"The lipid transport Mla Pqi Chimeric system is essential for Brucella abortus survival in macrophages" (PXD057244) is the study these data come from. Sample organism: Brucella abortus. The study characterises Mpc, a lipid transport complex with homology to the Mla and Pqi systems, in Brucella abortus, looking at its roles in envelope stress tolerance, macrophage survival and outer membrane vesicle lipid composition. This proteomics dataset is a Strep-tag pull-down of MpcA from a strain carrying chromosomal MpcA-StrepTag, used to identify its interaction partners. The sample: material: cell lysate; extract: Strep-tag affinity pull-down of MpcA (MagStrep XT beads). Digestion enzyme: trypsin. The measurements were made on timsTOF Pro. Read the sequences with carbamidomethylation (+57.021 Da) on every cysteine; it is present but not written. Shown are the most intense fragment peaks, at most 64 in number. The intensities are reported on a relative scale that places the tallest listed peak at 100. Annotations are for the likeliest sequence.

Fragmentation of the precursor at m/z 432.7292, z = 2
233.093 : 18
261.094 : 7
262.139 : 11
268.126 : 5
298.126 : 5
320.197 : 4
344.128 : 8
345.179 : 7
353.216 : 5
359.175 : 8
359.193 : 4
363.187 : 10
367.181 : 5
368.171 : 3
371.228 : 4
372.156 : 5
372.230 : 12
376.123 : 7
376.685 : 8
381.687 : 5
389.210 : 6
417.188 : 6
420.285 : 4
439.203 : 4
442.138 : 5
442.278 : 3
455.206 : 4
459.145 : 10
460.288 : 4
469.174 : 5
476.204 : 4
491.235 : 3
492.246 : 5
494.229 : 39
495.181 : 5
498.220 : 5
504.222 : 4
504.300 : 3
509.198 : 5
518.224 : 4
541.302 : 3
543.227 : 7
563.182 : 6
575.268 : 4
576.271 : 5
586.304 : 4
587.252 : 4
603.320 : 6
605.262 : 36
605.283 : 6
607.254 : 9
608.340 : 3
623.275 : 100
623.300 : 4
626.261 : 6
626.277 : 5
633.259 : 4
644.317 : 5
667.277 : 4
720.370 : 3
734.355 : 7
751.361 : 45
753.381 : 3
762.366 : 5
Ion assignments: 233.093 [internal MT], 262.139 [y2], 345.179 [y3-H2O], 353.216 [b3-H2O], 363.187 [y3], 367.181 [y6-H2O^2+], 371.228 [b3], 494.229 [y4], 603.320 [b5], 605.262 [y5-H2O], 623.275 [y5], 751.361 [y6]
Call: LKEMTDK, almost certain
Mods: none | Theoretical neutral mass: 863.4423 Da | Intensity explained: 52% | Protein match: 2-dehydro-3-deoxyphosphooctonate aldolase (kdsA, Q57D06) | Protein positions: 43-49 | Protein's organism: Brucella abortus